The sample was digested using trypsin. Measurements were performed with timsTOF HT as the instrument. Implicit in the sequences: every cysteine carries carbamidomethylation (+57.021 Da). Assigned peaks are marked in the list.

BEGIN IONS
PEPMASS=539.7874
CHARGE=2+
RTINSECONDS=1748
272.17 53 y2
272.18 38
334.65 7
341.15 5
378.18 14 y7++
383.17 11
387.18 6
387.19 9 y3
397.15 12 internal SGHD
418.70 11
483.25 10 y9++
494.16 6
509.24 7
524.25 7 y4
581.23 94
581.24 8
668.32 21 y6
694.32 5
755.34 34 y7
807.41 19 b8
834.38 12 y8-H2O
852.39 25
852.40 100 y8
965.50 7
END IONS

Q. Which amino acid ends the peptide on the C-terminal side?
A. Arginine, R.

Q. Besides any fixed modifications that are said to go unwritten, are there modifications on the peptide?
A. No, there is none to report.

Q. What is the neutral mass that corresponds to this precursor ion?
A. By the relation M = (m/z − 1.00728) × 2, M is 1077.560 Da.

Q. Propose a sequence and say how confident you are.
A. LLPSSGHDPR
Probability: 99%
Alternatives: n/a

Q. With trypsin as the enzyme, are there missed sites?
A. No missed sites.